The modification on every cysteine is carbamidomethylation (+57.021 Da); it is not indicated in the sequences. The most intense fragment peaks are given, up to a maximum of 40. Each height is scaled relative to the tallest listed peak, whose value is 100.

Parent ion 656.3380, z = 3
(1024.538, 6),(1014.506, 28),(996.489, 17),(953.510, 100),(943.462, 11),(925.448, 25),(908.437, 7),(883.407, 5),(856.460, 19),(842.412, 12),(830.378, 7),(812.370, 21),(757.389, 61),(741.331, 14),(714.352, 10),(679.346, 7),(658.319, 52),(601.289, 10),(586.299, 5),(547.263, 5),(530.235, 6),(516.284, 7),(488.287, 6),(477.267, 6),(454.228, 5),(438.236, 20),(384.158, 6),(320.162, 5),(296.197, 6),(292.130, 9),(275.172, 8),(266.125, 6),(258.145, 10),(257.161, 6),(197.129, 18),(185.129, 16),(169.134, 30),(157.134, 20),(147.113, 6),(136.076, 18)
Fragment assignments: Y immonium (136.076); y(1) (147.113); a(2) (157.134); int(PV-CO) (169.134); b(2) (185.129); int(PV) (197.129); y(2)-H2O (257.161); y(2)-NH3 (258.145); int(HQ) (266.125); y(2) (275.172); int(YQ) (292.130); int(PVV) (296.197); int(VGY) (320.162); int(GYY) (384.158); y(3) (438.236); int(PVVGY) (516.284); int(TYHQ) (530.235); b(5) (586.299); y(4) (601.289); y(5) (658.319); int(PVVGYY) (679.346); b(6) (714.352); y(6) (757.389); b(7) (842.412); y(7) (856.460); b(8)-H2O (925.448); b(8) (943.462); y(8) (953.510); b(9)-H2O (996.489); b(9) (1014.506); y(9) (1024.538)
Plausible peptides:
* LATYHQQTAPVVGYYQK (confidence 99%)
Bonds covered: 13 of 16
From protein: Adenylate kinase (ADK1, A0A2J8CEI8)
Protein positions: 212-228
Organism: Verticillium dahliae

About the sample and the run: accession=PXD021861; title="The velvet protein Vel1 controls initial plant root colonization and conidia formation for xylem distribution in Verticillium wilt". This sample is of Verticillium dahliae JR2 origin. Digested with trypsin. Analysis was carried out on Q Exactive HF. The software merged each recognised isotope cluster into one peak at charge 1.